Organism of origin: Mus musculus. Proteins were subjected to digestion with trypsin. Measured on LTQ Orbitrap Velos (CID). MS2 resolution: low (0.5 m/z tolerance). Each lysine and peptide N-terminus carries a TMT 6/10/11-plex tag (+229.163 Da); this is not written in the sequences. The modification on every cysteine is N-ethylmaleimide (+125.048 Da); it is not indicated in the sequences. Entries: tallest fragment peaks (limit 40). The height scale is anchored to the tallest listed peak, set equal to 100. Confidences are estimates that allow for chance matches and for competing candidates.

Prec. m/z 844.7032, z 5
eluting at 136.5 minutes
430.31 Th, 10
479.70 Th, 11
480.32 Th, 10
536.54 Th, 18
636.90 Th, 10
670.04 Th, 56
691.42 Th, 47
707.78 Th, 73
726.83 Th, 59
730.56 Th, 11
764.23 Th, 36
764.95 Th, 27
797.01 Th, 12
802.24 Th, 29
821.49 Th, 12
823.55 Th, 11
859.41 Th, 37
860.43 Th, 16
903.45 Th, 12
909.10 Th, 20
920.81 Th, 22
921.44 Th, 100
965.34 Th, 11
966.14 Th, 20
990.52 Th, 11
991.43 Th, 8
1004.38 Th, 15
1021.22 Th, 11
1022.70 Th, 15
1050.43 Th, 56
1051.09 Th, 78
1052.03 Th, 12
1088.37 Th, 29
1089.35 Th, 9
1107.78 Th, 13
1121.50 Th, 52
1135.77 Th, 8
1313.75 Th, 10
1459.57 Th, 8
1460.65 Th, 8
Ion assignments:
* 430.31 = y8 2+
* 479.70 = b6 2+ or y9 2+
* 536.54 = b7 2+
* 726.83 = b16 3+
* 730.56 = y14 2+
* 764.23 = b17 3+
* 821.49 = b5
* 859.41 = y8
* 860.43 = y8 M+1
* 909.10 = y15 2+
* 965.34 = y16 2+
* 1050.43 = y18 2+ or y26 3+
* 1121.50 = b25 3+
* 1459.57 = y14
* 1460.65 = y14 M+1
Possible identities:
1) YIFPAHLPKPTLAVIGLIKPLGSM[Oxidation]VPTGETQAR 90%
PTMs: oxidation on M24
Chemical formula: C188[13C]12H327N44[15N]3O49S
Monoisotopic mass: 4218.4575 Da
Bonds covered: 7 of 32
Protein: Flavin-containing monooxygenase 1 (Fmo1, P50285)
Position in protein: 355-387
Species: Mus musculus
Residues the ladder does not order: Y1-A5, H6-L7, P8-G16, P20-V25, P26-R33